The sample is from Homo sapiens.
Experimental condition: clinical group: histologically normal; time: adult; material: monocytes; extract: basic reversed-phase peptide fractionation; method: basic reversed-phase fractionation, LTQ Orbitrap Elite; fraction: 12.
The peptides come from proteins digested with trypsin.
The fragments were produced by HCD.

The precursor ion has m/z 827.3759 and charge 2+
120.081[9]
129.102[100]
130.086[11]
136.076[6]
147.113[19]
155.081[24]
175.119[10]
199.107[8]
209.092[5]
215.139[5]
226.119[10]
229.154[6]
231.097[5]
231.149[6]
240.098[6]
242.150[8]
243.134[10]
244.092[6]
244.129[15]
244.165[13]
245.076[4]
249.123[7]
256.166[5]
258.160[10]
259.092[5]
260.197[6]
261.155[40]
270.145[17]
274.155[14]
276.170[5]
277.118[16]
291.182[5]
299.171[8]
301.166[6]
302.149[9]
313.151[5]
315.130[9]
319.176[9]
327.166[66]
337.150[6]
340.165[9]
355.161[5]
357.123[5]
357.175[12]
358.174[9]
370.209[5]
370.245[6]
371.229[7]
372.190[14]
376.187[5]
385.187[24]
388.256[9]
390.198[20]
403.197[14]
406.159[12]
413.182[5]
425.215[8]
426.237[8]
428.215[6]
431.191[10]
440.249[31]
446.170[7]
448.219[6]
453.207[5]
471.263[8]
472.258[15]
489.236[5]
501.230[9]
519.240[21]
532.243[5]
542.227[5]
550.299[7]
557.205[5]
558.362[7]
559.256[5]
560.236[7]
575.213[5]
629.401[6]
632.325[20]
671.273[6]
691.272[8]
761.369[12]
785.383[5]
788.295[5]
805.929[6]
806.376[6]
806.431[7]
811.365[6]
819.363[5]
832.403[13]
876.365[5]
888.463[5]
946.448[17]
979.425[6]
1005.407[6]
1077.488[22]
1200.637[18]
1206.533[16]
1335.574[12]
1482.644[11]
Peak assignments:
129.10  y1-18
261.16  y2
1077.49  y9
519.24  y4
390.20  y3
632.33  y5
147.11  y1
946.45  y8
1206.53  y10
244.13  y2-17
372.19  y3-18
832.40  y7
761.37  y6
406.16  int FEE
1335.57  y11
130.09  y1-17
1482.64  y12
431.19  b3-17
501.23  y4-18
120.08  imm F
315.13  int NAE
302.15  b2-17
319.18  b2
691.27  b5-17
446.17  int EMNA
560.24  b4-17
301.17  b2-18
448.22  b3
1005.41  b8-17
428.22  int NAEL
559.26  b4-18
291.18  a2
First choice: (carb)-KFEEMNAELEENK
Confidence in the match: high
Also possible: none found
Modified residues: carbamylation on the N-terminus | Elemental formula: C69H108N18O27S | Theoretical neutral mass: 1652.7352 Da | Backbone bonds with an ion: 12 of 12 | Source protein: E3 ubiquitin-protein ligase BRE1A (RNF20, Q5VTR2) | Residues: 324-336 | Protein's organism: Homo sapiens | Observed mass: 1652.737 Da | Order not shown by the fragments: none